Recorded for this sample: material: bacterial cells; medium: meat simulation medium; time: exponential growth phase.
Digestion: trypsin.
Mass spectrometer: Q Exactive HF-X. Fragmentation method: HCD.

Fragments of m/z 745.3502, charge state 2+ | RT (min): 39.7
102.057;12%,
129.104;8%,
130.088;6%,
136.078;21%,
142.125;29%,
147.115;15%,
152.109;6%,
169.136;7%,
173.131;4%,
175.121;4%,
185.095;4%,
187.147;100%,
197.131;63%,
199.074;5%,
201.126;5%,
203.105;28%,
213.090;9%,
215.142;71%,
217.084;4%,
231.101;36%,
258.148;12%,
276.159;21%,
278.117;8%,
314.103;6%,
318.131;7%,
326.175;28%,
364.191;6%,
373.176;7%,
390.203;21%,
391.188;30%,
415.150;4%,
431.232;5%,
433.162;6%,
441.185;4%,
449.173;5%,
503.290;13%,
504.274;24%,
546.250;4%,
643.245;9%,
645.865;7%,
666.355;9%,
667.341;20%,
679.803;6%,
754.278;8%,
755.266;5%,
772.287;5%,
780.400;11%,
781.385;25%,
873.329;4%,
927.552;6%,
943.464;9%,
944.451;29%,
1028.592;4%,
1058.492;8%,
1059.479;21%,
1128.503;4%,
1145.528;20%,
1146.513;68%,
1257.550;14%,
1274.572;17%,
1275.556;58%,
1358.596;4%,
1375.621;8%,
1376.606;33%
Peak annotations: 147.115 = y1 +K; 276.159 = y2 +E; 391.188 = y3 +N[Deamidated]; 504.274 = y4 +I; 667.341 = y5 +Y; 781.385 = y6 +N; 944.451 = y7 +Y; 1059.479 = y8 +D; 1146.513 = y9 +S; 1275.556 = y10 +E; 1376.606 = y11 +T; 215.142 = b2 +IT; 546.250 = b5 +ESD; 129.104 = y1-H2O; 130.088 = y1-NH3; 258.148 = y2-H2O; 373.176 = y3-H2O; 1128.503 = y9-H2O; 1257.550 = y10-H2O; 1358.596 = y11-H2O; 679.803 = y11-H2O 2+; 197.131 = b2-H2O; 326.175 = b3-H2O; 187.147 = a2; 199.074 = int ES-H2O; 203.105 = int TE-CO; 213.090 = int TE-H2O; 217.084 = int ES; 231.101 = int TE; 278.117 = int YN; 433.162 = int TESD; 441.185 = int YNY; 102.057 = imm E; 136.078 = imm Y
Interpretation: ITESDYNYIN[Deamidated]EK
Estimated probability: 0.55
Runners-up: ITESDYN[Deamidated]YINEK, probability 0.40
Protein's organism: Carnobacterium maltaromaticum
Neutral mass: 1488.686 Da